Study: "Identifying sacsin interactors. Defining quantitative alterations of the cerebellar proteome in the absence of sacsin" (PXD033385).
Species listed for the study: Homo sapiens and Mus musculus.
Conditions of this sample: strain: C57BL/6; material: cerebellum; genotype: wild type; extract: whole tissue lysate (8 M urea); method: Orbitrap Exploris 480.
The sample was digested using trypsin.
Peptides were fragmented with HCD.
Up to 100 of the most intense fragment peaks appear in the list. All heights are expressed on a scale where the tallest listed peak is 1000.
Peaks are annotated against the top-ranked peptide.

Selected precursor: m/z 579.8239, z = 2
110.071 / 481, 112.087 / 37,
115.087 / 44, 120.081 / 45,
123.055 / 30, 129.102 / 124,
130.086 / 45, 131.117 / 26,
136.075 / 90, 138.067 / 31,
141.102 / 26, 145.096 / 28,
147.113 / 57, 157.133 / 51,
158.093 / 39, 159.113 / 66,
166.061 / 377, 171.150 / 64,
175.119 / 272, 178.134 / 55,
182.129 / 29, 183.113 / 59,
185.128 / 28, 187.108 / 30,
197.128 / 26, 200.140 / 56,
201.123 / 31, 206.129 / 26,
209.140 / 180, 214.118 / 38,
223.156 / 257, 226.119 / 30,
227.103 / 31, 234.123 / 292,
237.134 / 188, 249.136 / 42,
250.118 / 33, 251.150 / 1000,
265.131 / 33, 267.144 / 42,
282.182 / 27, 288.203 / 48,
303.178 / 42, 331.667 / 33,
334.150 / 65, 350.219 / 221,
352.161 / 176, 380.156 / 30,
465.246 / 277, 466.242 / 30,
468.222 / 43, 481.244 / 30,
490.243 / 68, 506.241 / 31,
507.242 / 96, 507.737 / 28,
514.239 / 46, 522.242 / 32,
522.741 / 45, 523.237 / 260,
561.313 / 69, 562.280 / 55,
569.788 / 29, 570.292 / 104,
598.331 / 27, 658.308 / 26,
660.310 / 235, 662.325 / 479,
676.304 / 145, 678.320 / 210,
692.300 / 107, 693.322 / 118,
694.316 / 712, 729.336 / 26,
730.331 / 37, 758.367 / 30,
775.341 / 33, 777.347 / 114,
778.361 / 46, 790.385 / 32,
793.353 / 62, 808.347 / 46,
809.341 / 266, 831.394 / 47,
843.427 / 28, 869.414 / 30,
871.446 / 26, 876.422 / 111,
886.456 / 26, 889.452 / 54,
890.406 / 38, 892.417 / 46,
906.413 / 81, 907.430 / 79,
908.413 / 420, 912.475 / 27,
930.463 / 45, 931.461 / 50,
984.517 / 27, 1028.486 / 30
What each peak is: immonium R-NH3 = 112.087; y1-NH3 = 158.093; y1 = 175.119; y2 = 288.203; y4 = 561.313; b5 = 598.331; b6 = 758.367; y6 = 790.385; b7 = 871.446; y7 = 889.452; b8 = 984.517
Likeliest peptide: LRVNDC[Carbamidomethyl]ILR (confidence 0.90)
Modifications: carbamidomethylation on C6
Elemental formula: C48H87N17O14S
Monoisotopic mass: 1157.6339 Da
Intensity explained: 6%
Bonds covered: 6 of 8
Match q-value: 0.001
Neutral mass: 1157.633 Da
Residues whose order the peaks leave open: L1-R2, N4-D5